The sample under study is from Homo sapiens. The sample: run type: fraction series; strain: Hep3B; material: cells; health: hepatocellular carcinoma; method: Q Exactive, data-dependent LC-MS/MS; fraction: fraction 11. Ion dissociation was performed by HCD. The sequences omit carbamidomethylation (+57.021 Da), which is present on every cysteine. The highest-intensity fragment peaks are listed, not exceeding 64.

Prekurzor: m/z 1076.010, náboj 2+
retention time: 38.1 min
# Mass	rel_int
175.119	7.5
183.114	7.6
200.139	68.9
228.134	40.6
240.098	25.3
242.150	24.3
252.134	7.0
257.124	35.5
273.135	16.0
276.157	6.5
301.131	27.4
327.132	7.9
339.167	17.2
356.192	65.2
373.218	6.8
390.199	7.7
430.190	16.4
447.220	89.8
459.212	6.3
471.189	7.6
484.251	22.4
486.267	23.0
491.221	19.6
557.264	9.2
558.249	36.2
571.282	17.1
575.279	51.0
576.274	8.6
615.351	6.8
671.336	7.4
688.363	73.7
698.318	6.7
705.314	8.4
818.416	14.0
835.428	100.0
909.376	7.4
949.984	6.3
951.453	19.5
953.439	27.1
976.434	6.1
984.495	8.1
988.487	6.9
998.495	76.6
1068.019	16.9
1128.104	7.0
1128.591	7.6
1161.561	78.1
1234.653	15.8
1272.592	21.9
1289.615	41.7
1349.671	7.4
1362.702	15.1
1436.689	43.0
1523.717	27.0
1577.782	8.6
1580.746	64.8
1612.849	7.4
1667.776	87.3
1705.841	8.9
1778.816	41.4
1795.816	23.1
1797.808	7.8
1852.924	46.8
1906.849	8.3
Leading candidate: NLQQSGSFQYYFLQGNEK
Match probability: 99%
Competing matches: nothing close
Mods: none; Chemical formula: C97H139N25O31; Calculated monoisotopic mass: 2150.0069 Da; Intensity explained: 76%; Bonds covered: 15 of 17; Taxon: Homo sapiens; Neutral mass: 2150.005 Da
Explained peaks: {"276.157": "y2 +EK", "390.199": "y3 +N", "447.220": "y4 +G", "575.279": "y5 +Q", "688.363": "y6 +L", "835.428": "y7 +F", "998.495": "y8 +Y", "1161.561": "y9 +Y", "1289.615": "y10 +Q", "1436.689": "y11 +F", "1523.717": "y12 +S", "1580.746": "y13 +G", "1667.776": "y14 +S", "1795.816": "y15 +Q", "228.134": "b2 +NL", "356.192": "b3 +Q", "484.251": "b4 +Q", "571.282": "b5 +S", "430.190": "y4-17", "557.264": "y5-18", "558.249": "y5-17", "671.336": "y6-17", "1272.592": "y10-17", "1778.816": "y15-17", "1906.849": "y16-17", "953.439": "y16-18^2", "339.167": "b3-17", "698.318": "b7-17", "200.139": "a2", "242.150": "int LQ", "257.124": "int QQ", "327.132": "int YY"}